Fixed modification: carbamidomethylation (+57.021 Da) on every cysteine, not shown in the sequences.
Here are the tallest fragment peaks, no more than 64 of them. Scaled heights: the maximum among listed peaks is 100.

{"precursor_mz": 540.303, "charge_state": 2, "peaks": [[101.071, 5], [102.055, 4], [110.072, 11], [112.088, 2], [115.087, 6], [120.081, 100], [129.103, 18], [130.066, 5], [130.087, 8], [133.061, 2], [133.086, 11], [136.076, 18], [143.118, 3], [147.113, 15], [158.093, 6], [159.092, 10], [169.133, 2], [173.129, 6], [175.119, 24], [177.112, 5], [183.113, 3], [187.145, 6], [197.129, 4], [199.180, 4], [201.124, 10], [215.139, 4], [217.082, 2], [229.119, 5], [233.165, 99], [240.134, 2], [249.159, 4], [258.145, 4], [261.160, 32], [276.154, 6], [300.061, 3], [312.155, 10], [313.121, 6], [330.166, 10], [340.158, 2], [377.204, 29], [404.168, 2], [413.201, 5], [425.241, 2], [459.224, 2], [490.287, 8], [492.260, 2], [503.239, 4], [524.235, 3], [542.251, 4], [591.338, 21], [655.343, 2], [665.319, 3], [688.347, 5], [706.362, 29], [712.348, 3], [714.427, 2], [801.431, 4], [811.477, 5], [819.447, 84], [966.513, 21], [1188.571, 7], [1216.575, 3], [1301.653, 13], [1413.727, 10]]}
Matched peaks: 147.11 = y1, 276.15 = y2, 377.20 = y3, 490.29 = y4, 591.34 = y5, 706.36 = y6, 819.45 = y7, 966.51 = y8, 261.16 = b2, 129.10 = y1-H2O, 130.09 = y1-NH3, 258.15 = y2-H2O, 688.35 = y6-H2O, 801.43 = y7-H2O, 233.17 = a2, 187.15 = internal-TI-CO, 197.13 = internal-TI-H2O, 201.12 = internal-LD-CO, 215.14 = internal-TI, 217.08 = internal-DT, 229.12 = internal-LD, 312.16 = internal-LDT-H2O, 330.17 = internal-LDT, 102.06 = immonium E, 120.08 = immonium F
Best candidate: LFLDTITEK
Estimated confidence: 99%
Close rivals: none
Modified residues: none; Formula: C50H82N10O16; Intensity explained: 72%; Backbone bonds with an ion: 8 of 8; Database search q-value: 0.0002; From protein: Flagellar Member 5 (Tb09.211.4280, Q38D82); Residues: 681-689; Taxon: Trypanosoma brucei; Precursor neutral mass: 1078.591 Da; Order taken from the database: none

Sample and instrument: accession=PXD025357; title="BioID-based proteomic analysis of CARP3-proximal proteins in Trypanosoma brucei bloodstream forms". Species: Trypanosoma brucei. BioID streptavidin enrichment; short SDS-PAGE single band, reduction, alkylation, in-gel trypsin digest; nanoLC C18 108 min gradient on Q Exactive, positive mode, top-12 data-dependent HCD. Recorded for this sample: material: cells; time: bloodstream form. The proteins were cleaved with trypsin. These spectra were measured on Q Exactive. The software merged each recognised isotope cluster into one peak at charge 1.